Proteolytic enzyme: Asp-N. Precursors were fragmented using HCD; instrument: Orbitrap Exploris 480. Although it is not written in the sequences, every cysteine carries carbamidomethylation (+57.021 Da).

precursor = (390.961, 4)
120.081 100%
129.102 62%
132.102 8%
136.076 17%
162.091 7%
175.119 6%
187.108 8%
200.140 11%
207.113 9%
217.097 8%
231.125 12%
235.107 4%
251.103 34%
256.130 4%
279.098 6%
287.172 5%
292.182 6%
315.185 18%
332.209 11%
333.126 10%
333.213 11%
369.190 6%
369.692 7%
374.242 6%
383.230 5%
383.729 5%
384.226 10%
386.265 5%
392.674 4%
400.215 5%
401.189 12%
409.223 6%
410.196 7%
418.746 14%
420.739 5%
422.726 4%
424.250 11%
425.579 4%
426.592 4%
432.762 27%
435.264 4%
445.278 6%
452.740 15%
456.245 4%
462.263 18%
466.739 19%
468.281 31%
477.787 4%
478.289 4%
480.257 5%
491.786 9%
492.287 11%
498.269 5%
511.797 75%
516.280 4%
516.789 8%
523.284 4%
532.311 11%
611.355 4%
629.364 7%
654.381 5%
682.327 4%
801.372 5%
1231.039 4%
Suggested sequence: DYM[Oxidation]KKHIPSAKNL (near certain)
Elemental formula: C69H113N19O20S
Matched intensity: 24%
Bond coverage: 8 of 12
Peak assignments:
120.081 100% n/a
129.102 62% n/a
132.102 8% y1
136.076 17% immonium Y
162.091 7% n/a
175.119 6% n/a
187.108 8% n/a
200.140 11% n/a
207.113 9% n/a
217.097 8% n/a
231.125 12% n/a
235.107 4% n/a
251.103 34% a2
256.130 4% int. PSA
279.098 6% b2
287.172 5% int. SAK
292.182 6% n/a
315.185 18% y6++
332.209 11% n/a
333.126 10% n/a
333.213 11% n/a
369.190 6% n/a
369.692 7% n/a
374.242 6% y3
383.230 5% n/a
383.729 5% n/a
384.226 10% int. PSAK
386.265 5% n/a
392.674 4% n/a
400.215 5% n/a
401.189 12% b6-H2O++
409.223 6% n/a
410.196 7% b6++
418.746 14% n/a
420.739 5% n/a
422.726 4% n/a
424.250 11% n/a
425.579 4% n/a
426.592 4% n/a
432.762 27% n/a
435.264 4% n/a
445.278 6% y4
452.740 15% n/a
456.245 4% n/a
462.263 18% n/a
466.739 19% b7++
468.281 31% n/a
477.787 4% n/a
478.289 4% n/a
480.257 5% n/a
491.786 9% n/a
492.287 11% n/a
498.269 5% int. PSAKN
511.797 75% n/a
516.280 4% n/a
516.789 8% n/a
523.284 4% n/a
532.311 11% y5
611.355 4% y6-H2O
629.364 7% y6
654.381 5% n/a
682.327 4% b5
801.372 5% b6-H2O
1231.039 4% n/a